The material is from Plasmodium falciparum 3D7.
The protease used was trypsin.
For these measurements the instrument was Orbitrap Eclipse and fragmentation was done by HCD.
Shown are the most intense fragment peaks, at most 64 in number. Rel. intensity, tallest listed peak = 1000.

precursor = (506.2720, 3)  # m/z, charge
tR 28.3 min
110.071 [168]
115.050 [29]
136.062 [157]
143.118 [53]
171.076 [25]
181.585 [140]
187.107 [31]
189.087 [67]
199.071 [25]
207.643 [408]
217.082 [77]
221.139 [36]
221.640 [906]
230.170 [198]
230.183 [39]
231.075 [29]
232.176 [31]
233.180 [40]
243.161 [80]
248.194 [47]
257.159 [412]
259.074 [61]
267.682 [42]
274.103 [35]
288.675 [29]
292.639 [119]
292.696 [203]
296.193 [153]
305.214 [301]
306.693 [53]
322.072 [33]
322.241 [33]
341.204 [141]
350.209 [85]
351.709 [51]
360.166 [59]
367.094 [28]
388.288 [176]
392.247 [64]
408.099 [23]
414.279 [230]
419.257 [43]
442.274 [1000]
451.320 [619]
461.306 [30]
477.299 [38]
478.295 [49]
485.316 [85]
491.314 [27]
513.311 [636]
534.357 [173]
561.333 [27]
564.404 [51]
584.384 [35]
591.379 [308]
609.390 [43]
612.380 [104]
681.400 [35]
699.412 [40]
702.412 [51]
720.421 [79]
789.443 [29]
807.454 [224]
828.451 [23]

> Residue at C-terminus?
Residue: lysine (K).

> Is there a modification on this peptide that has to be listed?
The answer is yes: a TMTpro tag on the N-terminus, phosphorylation on T7 and a TMTpro tag on K8.

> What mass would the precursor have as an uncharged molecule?
The expression (m/z − 1.00728) × 3 evaluates to 1515.794 Da.

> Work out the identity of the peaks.
451.320	y1 +K[TMTpro]
442.274	b1 +[TMTpro]-H
221.640	b1++
513.311	b2 +A
257.159	b2++
612.380	b3 +V
306.693	b3++
699.412	b4 +S
350.209	b4++
828.451	b5 +E
534.357	y2-H3PO4
267.682	y2-H3PO4++
591.379	y3-H3PO4
296.193	y3-H3PO4++
720.421	y4-H3PO4
807.454	y5-H3PO4
681.400	b4-H2O
341.204	b4-H2O++
414.279	a1
485.316	a2
584.384	a3
187.107	int. VS
189.087	int. SE-CO
199.071	int. SE-H2O
217.082	int. SE
274.103	int. SEG
110.071	immonium H
305.214	cleaved tag

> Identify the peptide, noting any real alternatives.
{"[TMTpro]-HAVSEGT[Phospho]K[TMTpro]": 0.99}

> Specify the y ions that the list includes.
y1.

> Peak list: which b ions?
b1, b2, b3, b4 and b5.

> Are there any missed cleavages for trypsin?
There are none.

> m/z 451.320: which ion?
Identity of m/z 451.320: y1 - the last residue (K), charge 1+.